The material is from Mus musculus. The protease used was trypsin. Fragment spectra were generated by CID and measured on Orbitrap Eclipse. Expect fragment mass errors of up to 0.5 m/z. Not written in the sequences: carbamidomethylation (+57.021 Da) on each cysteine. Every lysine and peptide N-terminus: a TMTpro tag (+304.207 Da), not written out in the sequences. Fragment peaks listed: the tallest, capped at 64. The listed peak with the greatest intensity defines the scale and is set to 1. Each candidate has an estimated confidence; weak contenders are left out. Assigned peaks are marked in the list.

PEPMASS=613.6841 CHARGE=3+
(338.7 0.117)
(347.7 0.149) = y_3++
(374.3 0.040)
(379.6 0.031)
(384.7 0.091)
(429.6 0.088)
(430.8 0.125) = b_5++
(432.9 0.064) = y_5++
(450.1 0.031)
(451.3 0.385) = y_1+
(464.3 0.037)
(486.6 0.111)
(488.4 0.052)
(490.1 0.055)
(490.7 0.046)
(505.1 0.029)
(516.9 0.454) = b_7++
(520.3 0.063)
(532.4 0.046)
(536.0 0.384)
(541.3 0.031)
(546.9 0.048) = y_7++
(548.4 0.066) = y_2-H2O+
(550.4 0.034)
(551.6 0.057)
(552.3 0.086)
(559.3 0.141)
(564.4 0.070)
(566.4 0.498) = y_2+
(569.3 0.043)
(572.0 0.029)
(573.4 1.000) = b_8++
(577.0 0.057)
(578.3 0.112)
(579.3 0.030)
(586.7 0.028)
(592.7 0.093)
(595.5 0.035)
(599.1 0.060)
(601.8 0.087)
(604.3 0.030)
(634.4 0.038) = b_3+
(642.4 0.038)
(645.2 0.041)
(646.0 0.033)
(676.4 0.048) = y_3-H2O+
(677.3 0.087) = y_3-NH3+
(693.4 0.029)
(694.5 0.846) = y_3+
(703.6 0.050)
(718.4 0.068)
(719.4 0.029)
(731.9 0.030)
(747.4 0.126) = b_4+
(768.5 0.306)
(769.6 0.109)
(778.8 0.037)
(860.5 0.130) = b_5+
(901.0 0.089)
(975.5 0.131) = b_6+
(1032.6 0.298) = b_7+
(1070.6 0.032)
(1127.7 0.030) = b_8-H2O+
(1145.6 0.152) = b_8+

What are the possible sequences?
AEELLDGIQDK
Match probability: 99%